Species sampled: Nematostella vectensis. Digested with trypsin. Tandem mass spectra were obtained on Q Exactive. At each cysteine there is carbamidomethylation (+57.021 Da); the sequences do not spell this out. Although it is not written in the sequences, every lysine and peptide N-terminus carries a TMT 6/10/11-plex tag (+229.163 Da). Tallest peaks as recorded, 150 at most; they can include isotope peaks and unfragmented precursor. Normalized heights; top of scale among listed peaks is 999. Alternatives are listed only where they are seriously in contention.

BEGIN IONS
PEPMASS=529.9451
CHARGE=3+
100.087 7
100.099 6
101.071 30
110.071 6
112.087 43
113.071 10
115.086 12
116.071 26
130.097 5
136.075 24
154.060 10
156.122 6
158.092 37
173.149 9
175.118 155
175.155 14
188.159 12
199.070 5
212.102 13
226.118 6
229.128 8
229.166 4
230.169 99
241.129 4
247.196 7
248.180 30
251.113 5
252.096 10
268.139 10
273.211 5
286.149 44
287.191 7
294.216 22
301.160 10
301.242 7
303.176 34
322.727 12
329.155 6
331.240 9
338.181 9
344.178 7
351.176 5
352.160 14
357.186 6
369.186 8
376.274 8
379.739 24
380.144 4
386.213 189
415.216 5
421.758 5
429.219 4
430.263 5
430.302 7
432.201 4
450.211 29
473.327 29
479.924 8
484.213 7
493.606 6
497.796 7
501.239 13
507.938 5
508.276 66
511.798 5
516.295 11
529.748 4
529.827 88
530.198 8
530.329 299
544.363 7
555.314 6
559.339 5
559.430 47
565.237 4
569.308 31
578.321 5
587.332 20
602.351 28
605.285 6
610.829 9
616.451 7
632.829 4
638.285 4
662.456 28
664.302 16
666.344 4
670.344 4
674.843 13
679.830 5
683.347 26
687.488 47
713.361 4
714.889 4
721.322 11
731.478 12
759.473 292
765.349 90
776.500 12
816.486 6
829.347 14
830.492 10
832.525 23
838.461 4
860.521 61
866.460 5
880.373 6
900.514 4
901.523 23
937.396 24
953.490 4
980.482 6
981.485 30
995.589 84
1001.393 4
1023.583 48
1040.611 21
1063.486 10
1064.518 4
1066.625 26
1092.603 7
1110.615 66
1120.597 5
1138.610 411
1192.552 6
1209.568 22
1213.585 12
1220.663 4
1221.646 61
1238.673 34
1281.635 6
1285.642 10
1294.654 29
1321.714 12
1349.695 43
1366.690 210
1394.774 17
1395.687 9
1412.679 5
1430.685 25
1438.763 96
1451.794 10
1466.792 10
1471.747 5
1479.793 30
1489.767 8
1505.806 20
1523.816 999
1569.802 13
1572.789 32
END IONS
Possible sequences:
#1 KGDTYDM(ox)QR (prob. 99%)
Mods: oxidation on M7; Molecular formula: C61[13C]8H112N16[15N]2O22S; Calculated monoisotopic mass: 1586.8128 Da; Error: +0.4 ppm; Intensity explained: 41%; Bonds covered: 8 of 8; From protein: Magnesium transporter protein 1 (NEMVEDRAFT_v1g207418, A7S666); Neutral mass: 1586.813 Da; Order not fixed by the main ion series: none
Assigned peaks: 1138.610 b(6) | 759.473 b(3) | 386.213 y(3)-CH4SO | 175.118 y(1) | 230.169 cleaved tag | 765.349 y(6)-CH4SO | 995.589 a(5) | 1110.615 a(6) | 860.521 b(4) | 1221.646 b(7)-CH4SO | 1023.583 b(5) | 559.430 a(1) | 286.149 y(2)-NH3 | 112.087 R-NH3 immonium | 1349.695 b(8)-CH4SO | 158.092 y(1)-NH3 | 303.176 y(2) | 101.071 Q immonium | 450.211 y(3) | 136.075 Y immonium | 937.396 y(8)-CH4SO | 832.525 a(4) | 294.216 b(1)^2 | 664.302 y(5)-CH4SO | 829.347 y(6) | 501.239 y(4)-CH4SO | 322.727 b(2)^2 | 731.478 a(3) | 1285.642 b(7) | 1395.687 b(8)-H2O | 616.451 a(2) | 880.373 y(7)-CH4SO | 1120.597 b(6)-H2O | 421.758 b(4)-H2O^2 | 1001.393 y(8) | 565.237 y(4) | 432.201 y(3)-H2O | 380.144 internal DTY